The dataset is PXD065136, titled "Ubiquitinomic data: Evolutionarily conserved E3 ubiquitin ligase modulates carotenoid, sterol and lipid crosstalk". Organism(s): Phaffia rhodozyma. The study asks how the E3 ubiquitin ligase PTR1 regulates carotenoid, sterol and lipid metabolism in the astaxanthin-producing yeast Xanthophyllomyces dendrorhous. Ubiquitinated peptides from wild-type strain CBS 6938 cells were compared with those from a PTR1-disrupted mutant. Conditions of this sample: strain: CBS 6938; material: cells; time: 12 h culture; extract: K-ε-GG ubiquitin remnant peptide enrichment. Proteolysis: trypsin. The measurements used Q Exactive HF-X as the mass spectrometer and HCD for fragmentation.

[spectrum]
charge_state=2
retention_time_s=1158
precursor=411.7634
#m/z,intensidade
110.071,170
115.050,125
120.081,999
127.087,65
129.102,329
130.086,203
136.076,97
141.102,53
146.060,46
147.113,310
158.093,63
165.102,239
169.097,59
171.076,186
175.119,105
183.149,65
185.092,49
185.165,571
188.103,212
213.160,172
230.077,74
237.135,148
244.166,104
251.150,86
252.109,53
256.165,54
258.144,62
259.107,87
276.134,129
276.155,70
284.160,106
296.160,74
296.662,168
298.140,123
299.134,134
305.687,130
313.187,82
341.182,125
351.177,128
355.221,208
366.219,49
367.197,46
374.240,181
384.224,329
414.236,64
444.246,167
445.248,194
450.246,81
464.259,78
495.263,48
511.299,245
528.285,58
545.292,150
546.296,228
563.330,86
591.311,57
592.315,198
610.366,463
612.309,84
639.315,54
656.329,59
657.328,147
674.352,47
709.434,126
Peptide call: LVVHNLK (98%)
PTMs: none
Chemical formula: C38H67N11O9
Source protein: Large ribosomal subunit protein eL34 (A0A0F7SRT2)
Residues: 30-36
Observed mass: 821.512 Da
Annotation: 185.17 a2+; 610.37 y5+; 129.10 y1-H2O+; 147.11 y1+; 511.30 y4+; 355.22 y6++; 130.09 y1-NH3+; 374.24 y3+; 213.16 b2+; 110.07 imm H; 305.69 y5++; 351.18 VHN internal; 709.43 y6+; 563.33 b5+; 450.25 VVHN internal; 464.26 VHNL internal